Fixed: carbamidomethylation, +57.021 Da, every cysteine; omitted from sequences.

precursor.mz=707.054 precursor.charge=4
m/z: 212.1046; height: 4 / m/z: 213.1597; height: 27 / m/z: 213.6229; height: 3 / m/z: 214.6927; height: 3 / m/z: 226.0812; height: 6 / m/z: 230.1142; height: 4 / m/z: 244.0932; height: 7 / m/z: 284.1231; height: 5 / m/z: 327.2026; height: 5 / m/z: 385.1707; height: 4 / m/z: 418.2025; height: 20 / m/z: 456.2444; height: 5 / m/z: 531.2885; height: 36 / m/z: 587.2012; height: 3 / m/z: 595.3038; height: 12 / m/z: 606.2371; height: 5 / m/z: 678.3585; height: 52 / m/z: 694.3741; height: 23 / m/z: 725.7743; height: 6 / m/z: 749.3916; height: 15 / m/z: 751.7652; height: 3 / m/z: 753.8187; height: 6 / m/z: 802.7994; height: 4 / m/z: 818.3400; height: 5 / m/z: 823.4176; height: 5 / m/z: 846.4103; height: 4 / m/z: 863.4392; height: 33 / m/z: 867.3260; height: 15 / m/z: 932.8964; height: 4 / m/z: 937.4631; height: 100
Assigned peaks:
212.10 → int(TQ-H2O)
226.08 → int(NE-H2O)
230.11 → int(TQ)
244.09 → int(NE)
284.12 → int(EPG)
385.17 → int(PGET)
418.20 → y3
531.29 → y4
587.20 → b6-H3PO4
678.36 → y5
725.77 → b12 2+
749.39 → y6
753.82 → b14-H3PO4 2+
802.80 → b14 2+
818.34 → b15-H3PO4 2+
846.41 → y7-NH3
863.44 → y7
867.33 → b15 2+
932.90 → b17-H3PO4 2+
Candidate: GEDSS(ph)EEKHLEEPGETQNAFLNER
Confidence: 40%
Close rivals: GEDS(ph)SEEKHLEEPGETQNAFLNER (40%); none of these (20%)
Too few site-determining ions to place the modification firmly.
Source protein: Secretogranin-1 (CHGB, P05060)
Residues: 179-202
Protein's organism: Homo sapiens
Precursor neutral mass: 2824.187 Da

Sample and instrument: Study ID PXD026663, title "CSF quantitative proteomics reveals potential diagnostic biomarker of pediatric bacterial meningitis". The biological source of the sample is Homo sapiens. Sample conditions: material: cerebrospinal fluid. Protein cleavage by trypsin. The instrument used was Q Exactive. The peak lists were processed by MaxQuant, which moves fragments of known charge to their 1+ m/z.